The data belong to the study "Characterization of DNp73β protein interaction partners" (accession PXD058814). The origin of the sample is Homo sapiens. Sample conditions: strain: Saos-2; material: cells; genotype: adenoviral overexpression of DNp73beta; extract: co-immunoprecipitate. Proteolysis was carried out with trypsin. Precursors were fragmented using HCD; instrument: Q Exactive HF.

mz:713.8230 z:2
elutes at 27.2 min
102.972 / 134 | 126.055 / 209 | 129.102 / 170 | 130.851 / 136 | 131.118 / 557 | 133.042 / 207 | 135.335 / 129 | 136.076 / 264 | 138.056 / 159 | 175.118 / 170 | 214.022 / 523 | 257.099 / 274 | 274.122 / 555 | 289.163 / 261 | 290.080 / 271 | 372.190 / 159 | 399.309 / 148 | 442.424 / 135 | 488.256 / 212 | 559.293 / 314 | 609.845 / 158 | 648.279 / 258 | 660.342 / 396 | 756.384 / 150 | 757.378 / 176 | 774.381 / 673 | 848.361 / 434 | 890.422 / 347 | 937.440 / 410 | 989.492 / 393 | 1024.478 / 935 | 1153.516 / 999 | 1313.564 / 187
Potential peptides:
1. IC(cam)ESYNTAQAGGR (prob. 99%)
Modified residues: carbamidomethylation on C2; Formula: C57H91N19O22S; Mass error: +0.5 ppm; Matched intensity: 61%; Bonds covered: 10 of 12; Taxon: Homo sapiens; Neutral mass: 1425.631 Da; Order taken from the database: Q9-A10
Fragment ions: y1 = 175.118; y3 = 289.163; y5 = 488.256; y6 = 559.293; y7 = 660.342; y8 = 774.381; y9 = 937.440; y10 = 1024.478; y11 = 1153.516; y12 = 1313.564; b2 = 274.122; y8-H2O = 756.384; y12-H2O++ = 648.279; int(C(cam)E) = 290.080; int(TAQA) = 372.190; immonium C(cam) = 133.042; immonium Y = 136.076